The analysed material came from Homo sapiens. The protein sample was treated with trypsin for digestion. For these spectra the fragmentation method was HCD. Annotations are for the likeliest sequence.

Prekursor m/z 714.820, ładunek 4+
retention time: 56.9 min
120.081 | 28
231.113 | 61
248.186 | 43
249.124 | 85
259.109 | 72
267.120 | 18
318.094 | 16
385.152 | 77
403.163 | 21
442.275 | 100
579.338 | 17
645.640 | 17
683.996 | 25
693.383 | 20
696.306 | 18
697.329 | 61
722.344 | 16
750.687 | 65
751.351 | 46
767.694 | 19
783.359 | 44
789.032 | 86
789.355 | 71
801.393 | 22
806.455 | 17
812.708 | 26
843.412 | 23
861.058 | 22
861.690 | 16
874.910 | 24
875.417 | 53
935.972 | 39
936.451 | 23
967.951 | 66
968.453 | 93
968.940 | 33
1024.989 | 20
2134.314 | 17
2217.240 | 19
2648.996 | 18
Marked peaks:
- 120.08: imm(F)
- 249.12: a2
- 259.11: b2-H2O
- 318.09: int. DSD
- 403.16: b4-H2O
- 442.28: y4
- 579.34: y5
- 645.64: y15+++
- 693.38: y6
- 750.69: y18+++
- 789.03: y19+++
- 801.39: y13++
- 806.46: y7
- 812.71: y20+++
- 874.91: y14++
- 967.95: y15++
- 968.45: y15++ 13C
Interpretation: EFGSADSDLWM(+15.99)DYMKEELNHPLGR
Confidence: highly likely
Alternative assignments: -
Modifications: oxidation on M11; Chemical formula: C124H182N32O42S2; Source protein: U3 small nucleolar RNA-associated protein 6 homolog (UTP6, Q9NYH9); Measured neutral mass: 2855.251 Da; Order taken from the database: E1-S4, S7-L9, D12-E17, P21-R24